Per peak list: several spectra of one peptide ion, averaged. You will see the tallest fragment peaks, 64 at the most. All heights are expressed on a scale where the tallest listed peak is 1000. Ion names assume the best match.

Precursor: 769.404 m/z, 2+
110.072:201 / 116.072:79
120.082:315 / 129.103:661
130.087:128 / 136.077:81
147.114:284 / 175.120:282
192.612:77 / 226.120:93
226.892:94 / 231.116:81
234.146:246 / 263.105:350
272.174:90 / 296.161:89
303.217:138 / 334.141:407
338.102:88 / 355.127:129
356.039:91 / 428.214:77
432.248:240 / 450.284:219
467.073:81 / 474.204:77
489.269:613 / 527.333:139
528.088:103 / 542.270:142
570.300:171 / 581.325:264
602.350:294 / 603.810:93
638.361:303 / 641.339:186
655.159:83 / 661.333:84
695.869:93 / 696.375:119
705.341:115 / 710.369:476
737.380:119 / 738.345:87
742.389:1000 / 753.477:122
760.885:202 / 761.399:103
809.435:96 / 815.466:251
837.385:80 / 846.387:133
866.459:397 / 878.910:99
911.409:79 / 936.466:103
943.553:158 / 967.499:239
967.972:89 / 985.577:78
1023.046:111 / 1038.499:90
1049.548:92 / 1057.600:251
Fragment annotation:
147.114 → y1
234.146 → y2
432.248 → y4
489.269 → y5
602.350 → y6
815.466 → y8
943.553 → y9
1057.600 → y10
638.361 → y12^2
695.869 → y13^2
263.105 → b2
334.141 → b3
837.385 → b7
936.466 → b8
1049.548 → b9
129.103 → y1-H2O
130.087 → y1-NH3
705.341 → b6-H2O
760.885 → precursor-NH3^2
120.082 → imm. F
696.375 → y13^2 iso1
761.399 → precursor-NH3^2 iso1
Peptide call: FDAFNKNVLGPTSK
Probability: 99%
Other possibilities: n/a
Elemental formula: C70H108N18O21
Calculated mass: 1536.7936 Da
Cleavages seen: 12 of 13
From protein: Uncharacterized protein YegU (yegU, P76418)
Residues: 96-109
Residues whose order the peaks leave open: P11-T12

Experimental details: The sample is from Escherichia coli. Fragmentation technique: HCD.